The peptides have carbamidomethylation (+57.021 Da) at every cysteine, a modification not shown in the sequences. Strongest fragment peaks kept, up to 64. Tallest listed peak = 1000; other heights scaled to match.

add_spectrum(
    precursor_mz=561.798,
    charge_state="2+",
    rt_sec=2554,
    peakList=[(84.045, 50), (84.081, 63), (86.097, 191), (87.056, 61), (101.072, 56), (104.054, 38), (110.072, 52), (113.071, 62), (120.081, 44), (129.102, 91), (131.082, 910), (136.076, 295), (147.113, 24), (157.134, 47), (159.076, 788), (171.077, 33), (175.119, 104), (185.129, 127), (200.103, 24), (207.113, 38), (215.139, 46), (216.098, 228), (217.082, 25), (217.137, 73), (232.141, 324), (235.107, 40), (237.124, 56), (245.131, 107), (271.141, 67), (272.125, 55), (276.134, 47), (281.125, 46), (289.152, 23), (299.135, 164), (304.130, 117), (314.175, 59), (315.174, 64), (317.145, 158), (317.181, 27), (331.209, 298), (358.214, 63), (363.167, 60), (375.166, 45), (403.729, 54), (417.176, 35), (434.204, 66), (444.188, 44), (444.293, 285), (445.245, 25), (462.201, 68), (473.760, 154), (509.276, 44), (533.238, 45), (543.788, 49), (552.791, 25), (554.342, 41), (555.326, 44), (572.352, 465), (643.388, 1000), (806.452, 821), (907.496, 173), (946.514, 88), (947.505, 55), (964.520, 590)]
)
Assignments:
* 84.045 = Imm-Q-NH3
* 86.097 = Imm-L/I
* 101.072 = Imm-Q
* 131.082 = a2
* 136.076 = Imm-Y
* 159.076 = b2
* 175.119 = y1
* 200.103 = AQ internal
* 207.113 = YA-CO internal
* 216.098 = b3
* 232.141 = y2
* 235.107 = YA internal
* 289.152 = a4
* 299.135 = b4-H2O
* 317.145 = b4
* 331.209 = y3
* 363.167 = YAQ internal
* 403.729 = y7²⁺
* 444.293 = y4
* 445.245 = y8-H2O²⁺
* 462.201 = b5-H2O
* 473.760 = y9-H2O²⁺
* 509.276 = y10-H2O²⁺
* 533.238 = b6-H2O
* 552.791 = prec-H2O²⁺
* 555.326 = y5-NH3
* 572.352 = y5
* 643.388 = y6
* 806.452 = y7
* 907.496 = y8
* 946.514 = y9-H2O
* 964.520 = y9
ID: SAGTYAQIVGR, probability 99%
Modifications: none; Elemental formula: C48H79N15O16; Intensity explained: 81%; Bonds covered: 9 of 10; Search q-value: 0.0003; Neutral mass: 1121.581 Da; Order not fixed by the main ion series: S1-A2

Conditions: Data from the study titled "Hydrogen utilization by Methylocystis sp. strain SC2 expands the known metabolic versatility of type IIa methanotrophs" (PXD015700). The sample derives from Methylocystis hydrogenophila. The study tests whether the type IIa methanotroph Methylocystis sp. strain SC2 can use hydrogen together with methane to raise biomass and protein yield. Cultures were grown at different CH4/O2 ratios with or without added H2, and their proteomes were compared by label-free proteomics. Protease for the digest: trypsin. MS used: Q Exactive.